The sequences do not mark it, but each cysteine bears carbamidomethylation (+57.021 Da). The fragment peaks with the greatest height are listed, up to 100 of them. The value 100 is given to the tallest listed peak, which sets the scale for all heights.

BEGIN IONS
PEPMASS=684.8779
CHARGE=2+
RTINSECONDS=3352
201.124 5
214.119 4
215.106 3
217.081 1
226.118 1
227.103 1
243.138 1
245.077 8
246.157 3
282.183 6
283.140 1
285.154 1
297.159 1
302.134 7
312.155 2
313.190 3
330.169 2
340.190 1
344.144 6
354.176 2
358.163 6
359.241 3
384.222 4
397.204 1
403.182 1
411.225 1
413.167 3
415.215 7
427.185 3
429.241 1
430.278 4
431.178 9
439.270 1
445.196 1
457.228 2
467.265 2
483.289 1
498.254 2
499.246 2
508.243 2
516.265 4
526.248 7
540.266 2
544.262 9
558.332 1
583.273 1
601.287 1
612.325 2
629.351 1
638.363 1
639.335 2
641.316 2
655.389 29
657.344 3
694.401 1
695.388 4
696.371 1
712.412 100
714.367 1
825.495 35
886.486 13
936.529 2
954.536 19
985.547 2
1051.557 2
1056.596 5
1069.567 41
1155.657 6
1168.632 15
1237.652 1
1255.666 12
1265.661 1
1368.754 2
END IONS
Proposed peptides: {"ISVDEIGPQALAR": "almost certain, 99%"}
Modified residues: none; Elemental formula: C59H101N17O20; Monoisotopic mass: 1367.7409 Da; Bonds covered: 11 of 12; Neutral mass: 1367.741 Da; Order taken from the database: A12-R13
Peak assignments: b2 (201.124) | internal DE-CO (217.081) | internal PQ (226.118) | internal DE (245.077) | y2 (246.157) | b3-H2O (282.183) | internal GPQ (283.140) | internal SVD (302.134) | internal VDE (344.144) | internal GPQA (354.176) | internal DEI (358.163) | y3 (359.241) | internal QALA (384.222) | b4-H2O (397.204) | b4 (415.215) | y4 (430.278) | internal SVDE (431.178) | internal VDEI (457.228) | a5 (516.265) | b5-H2O (526.248) | b5 (544.262) | y5 (558.332) | a6 (629.351) | y6-NH3 (638.363) | b6-H2O (639.335) | y6 (655.389) | b6 (657.344) | y7-NH3 (695.388) | y7 (712.412) | b7 (714.367) | y8 (825.495) | y9-H2O (936.529) | y9 (954.536) | y10-H2O (1051.557) | y10 (1069.567) | y11 (1168.632) | y12-H2O (1237.652) | y12 (1255.666) | p (1368.754)

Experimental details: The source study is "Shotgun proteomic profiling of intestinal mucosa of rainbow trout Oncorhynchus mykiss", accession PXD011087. Taxonomy: Oncorhynchus mykiss. The sample: material: posterior intestinal mucosa; treatment: mock exposure (sterile tryptic soya broth); time: 3 days post exposure; extract: FASP tryptic digest. Digestion was done with trypsin. Spectra were acquired on TripleTOF 5600.